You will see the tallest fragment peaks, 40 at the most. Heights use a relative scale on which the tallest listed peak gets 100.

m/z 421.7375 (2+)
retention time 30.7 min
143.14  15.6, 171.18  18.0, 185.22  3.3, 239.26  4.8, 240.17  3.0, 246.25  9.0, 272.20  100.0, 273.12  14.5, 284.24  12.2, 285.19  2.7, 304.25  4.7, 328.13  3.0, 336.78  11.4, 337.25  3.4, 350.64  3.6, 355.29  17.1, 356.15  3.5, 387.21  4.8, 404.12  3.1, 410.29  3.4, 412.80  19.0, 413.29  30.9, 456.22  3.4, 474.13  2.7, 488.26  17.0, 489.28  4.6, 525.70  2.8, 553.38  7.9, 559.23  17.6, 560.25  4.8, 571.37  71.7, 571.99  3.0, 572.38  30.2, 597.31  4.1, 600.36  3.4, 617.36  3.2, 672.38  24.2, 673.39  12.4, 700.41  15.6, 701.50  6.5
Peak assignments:
143.14 → a2
171.18 → b2
272.20 → y2
284.24 → b3
336.78 → y6++
337.25 → b4-H2O
355.29 → b4
356.15 → b4 iso1
387.21 → y3
412.80 → parent-H2O++
456.22 → b5
488.26 → y4
489.28 → y4 iso1
553.38 → b6-H2O
559.23 → y5
560.25 → y5 iso1
571.37 → b6
672.38 → y6
673.39 → y6 iso1
Call: VALATDPR
Estimated confidence: confident, 99%
Mods: none
Monoisotopic mass: 841.4658 Da
Precursor error: -6.3 ppm
Cleavages seen: 5 of 7
Organism: Prymnesium parvum
Order not shown by the fragments: V1-A2, P7-R8

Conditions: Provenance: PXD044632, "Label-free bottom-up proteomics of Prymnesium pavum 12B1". Sample source (organism): Prymnesium parvum. Conditions of this sample: strain: 12B1; material: lyophilized cell pellet; extract: tryptic peptides (urea/SDS lysate). Digested with trypsin. Precursors were fragmented using CID; instrument: Orbitrap Fusion. MS2 resolution: low (0.5 m/z tolerance).